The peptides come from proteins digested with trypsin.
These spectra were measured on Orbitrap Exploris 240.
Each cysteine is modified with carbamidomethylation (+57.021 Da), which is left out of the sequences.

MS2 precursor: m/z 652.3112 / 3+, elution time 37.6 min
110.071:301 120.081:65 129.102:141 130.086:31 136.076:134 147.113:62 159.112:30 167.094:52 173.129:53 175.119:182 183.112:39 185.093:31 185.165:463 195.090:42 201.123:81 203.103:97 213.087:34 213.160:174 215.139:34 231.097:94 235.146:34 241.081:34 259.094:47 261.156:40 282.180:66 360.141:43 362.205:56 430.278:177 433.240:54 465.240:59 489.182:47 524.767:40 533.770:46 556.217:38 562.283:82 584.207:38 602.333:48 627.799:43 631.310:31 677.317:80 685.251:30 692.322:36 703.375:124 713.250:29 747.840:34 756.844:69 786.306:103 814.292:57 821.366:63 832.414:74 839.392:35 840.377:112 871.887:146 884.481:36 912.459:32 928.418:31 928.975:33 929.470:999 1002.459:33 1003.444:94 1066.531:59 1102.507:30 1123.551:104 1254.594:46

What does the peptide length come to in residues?
It contains 18 residues.

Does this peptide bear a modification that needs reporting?
No, there is none to report.

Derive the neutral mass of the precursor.
The neutral mass is 1953.912 Da, from (m/z − 1.00728) × 3.

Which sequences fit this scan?
VLTEEEMGHPETGDAIAR
Probability: 0.99

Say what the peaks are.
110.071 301 imm. H
120.081 65 none
129.102 141 none
130.086 31 none
136.076 134 none
147.113 62 none
159.112 30 none
167.094 52 int. GH-CO
173.129 53 none
175.119 182 y1
183.112 39 none
185.093 31 none
185.165 463 a2
195.090 42 int. GH
201.123 81 none
203.103 97 int. TE-CO
213.087 34 int. TE-H2O
213.160 174 b2
215.139 34 int. LT
231.097 94 int. TE
235.146 34 none
241.081 34 int. EE-H2O
259.094 47 int. EE
261.156 40 none
282.180 66 none
360.141 43 int. TEE
362.205 56 none
430.278 177 y4
433.240 54 none
465.240 59 y9(2+)
489.182 47 int. TEEE
524.767 40 y10-H2O(2+)
533.770 46 y10(2+)
556.217 38 none
562.283 82 y11(2+)
584.207 38 none
602.333 48 y6
627.799 43 y12(2+)
631.310 31 none
677.317 80 none
685.251 30 none
692.322 36 y13(2+)
703.375 124 y7
713.250 29 none
747.840 34 y14-H2O(2+)
756.844 69 y14(2+)
786.306 103 none
814.292 57 none
821.366 63 y15(2+)
832.414 74 y8
839.392 35 none
840.377 112 none
871.887 146 y16(2+)
884.481 36 none
912.459 32 none
928.418 31 none
928.975 33 none
929.470 999 y9
1002.459 33 none
1003.444 94 none
1066.531 59 y10
1102.507 30 none
1123.551 104 y11
1254.594 46 y12
Looks chimeric with: ISVYYNEATGGK, 2+, precursor 651.32. Ions: 147.113 y1; 201.123 b2; 261.156 y3; 362.205 y4; 433.240 y5; 839.392 y8; 1002.459 y9